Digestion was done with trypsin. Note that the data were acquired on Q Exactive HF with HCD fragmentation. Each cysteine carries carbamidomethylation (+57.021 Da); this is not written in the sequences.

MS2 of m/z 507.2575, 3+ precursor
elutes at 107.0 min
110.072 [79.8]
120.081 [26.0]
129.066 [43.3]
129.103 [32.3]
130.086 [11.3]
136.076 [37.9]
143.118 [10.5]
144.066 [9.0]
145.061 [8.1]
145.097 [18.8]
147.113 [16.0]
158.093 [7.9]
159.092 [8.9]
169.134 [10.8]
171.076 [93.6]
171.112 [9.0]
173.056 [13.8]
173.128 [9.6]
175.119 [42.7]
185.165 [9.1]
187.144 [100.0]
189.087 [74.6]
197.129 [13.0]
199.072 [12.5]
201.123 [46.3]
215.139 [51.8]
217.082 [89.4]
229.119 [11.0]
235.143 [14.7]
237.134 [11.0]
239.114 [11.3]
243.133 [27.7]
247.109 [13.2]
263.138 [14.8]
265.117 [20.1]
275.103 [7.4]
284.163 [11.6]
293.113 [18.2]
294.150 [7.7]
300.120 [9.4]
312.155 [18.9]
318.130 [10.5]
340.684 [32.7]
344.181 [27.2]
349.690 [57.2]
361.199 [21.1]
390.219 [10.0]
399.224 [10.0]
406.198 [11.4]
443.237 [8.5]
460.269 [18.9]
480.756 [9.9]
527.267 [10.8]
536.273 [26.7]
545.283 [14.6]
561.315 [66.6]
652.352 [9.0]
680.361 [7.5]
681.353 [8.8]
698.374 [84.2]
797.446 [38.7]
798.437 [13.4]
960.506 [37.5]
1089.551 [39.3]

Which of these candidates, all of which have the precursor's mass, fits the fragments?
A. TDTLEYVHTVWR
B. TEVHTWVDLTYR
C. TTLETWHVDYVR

A, TDTLEYVHTVWR. Matches (b and y ions) = 14 for A, 2 for B and 1 for C.

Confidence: high
Interpreted peaks:
175.12  y1
361.20  y2
460.27  y3
561.32  y4
698.37  y5
349.69  y5(2+)
797.45  y6
399.22  y6(2+)
960.51  y7
480.76  y7(2+)
1089.55  y8
545.28  y8(2+)
217.08  b2
318.13  b3
158.09  y1-NH3
443.24  y3-NH3
680.36  y5-H2O
681.35  y5-NH3
340.68  y5-H2O(2+)
390.22  y6-H2O(2+)
536.27  y8-H2O(2+)
199.07  b2-H2O
300.12  b3-H2O
189.09  a2
173.13  TV-CO internal
187.14  TL-CO internal
197.13  TL-H2O internal
201.12  TV internal
215.14  TL internal
235.14  YV-CO internal
237.13  VH internal
239.11  HT internal
243.13  LE internal
263.14  YV internal
265.12  EY-CO internal
275.10  EY-H2O internal
293.11  EY internal
344.18  TLE internal
406.20  LEY internal
110.07  Imm-H
136.08  Imm-Y
159.09  Imm-W